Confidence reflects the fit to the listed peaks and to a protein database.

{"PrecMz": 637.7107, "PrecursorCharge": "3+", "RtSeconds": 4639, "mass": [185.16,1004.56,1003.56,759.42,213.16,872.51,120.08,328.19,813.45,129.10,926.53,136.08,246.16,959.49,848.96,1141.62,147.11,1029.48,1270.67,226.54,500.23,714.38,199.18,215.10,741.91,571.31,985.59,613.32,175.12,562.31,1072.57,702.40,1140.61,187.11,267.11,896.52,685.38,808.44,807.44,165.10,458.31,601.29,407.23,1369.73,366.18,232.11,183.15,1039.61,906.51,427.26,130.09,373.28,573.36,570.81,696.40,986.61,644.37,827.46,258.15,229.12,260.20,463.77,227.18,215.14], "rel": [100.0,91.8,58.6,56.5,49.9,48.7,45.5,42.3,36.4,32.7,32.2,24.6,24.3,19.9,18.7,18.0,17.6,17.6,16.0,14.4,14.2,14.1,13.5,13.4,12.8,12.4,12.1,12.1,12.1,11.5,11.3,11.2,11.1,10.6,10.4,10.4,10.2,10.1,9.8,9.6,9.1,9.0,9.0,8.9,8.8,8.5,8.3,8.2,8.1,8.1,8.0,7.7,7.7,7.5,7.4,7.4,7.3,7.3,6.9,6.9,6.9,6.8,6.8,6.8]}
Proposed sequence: VLKSEAGQLILGEAELIK
Confidence in the match: 99%
Modifications: none
Precursor mass error: +0.8 ppm
Protein: Maltose/maltodextrin transport system permease protein (Ferpe_0983, H9UC50)
Location: 152-169
Precursor neutral mass: 1910.110 Da
Stretches of unproven order: V1-L2, K3-Q8, A14-E15
Assignments:
- y1, 147.11
- y2, 260.20
- y3, 373.28
- y5, 573.36
- y6, 702.40
- y7, 759.42
- y8, 872.51
- y9, 985.59
- b2, 213.16
- b8, 813.45
- b8++, 407.23
- b9, 926.53
- b9++, 463.77
- b10, 1039.61
- y1-H2O, 129.10
- y1-NH3, 130.09
- b14-H2O++, 696.40
- a2, 185.16
Probable second peptide in the scan: VLDVIVEHPVYGEIIGR/3 at m/z 636.69, with y1 175.12, b3 328.19, b4 427.26, y4 458.31, y6 644.37, y7 807.44, y8 906.51, y9 1003.56, y10 1140.61

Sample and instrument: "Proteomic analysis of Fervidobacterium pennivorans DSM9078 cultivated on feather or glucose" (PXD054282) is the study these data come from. This one is from Fervidobacterium pennivorans DSM 9078. Recorded for this sample: strain: DSM 9078; genome: CP003260. Enzyme: trypsin. These spectra were measured on Orbitrap Exploris 480.